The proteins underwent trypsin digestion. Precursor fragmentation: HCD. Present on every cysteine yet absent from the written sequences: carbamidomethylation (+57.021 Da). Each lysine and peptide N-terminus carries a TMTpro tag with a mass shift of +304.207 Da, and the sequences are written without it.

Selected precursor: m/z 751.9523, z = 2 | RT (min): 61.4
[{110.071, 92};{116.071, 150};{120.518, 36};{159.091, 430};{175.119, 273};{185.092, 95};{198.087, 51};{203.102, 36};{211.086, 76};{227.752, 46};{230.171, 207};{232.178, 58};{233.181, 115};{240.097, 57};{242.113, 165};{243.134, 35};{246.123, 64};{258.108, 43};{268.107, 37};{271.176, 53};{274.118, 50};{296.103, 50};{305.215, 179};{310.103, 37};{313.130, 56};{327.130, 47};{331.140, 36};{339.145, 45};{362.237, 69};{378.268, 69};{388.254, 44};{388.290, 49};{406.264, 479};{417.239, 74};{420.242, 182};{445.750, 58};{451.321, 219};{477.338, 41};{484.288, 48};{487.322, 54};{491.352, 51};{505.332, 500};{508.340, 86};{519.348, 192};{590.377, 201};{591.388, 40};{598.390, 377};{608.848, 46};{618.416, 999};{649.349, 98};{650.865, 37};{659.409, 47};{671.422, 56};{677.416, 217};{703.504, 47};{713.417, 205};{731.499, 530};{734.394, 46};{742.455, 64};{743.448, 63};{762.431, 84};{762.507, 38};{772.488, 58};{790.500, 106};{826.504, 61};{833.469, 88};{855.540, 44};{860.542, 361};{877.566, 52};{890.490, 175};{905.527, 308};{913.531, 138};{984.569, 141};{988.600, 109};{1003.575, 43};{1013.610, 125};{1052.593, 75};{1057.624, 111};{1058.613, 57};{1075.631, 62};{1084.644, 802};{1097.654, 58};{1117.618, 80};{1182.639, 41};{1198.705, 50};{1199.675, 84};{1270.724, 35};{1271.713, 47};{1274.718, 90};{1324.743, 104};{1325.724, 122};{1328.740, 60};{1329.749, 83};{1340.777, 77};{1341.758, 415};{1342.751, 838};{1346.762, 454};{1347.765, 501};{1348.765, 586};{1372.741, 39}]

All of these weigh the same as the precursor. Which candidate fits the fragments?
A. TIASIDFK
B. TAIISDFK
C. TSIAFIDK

TIASIDFK (A). b and y ion matches: 13 for A, 10 for B and 6 for C.

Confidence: 90%
Identified fragments:
ion	m/z
b1+	406.264
y2+	598.390
b6+	905.527
y1+	451.321
b4+	677.416
y3+	713.417
b2+	519.348
whole tag	305.215
y6+	984.569
y5+	913.531
b5+	790.500
b7+	1052.593
a1+	378.268
prec-NH3++	743.448
y4+	826.504
y7+	1097.654
b5-H2O+	772.488
a2+	491.352
b4-H2O+	659.409
a5+	762.507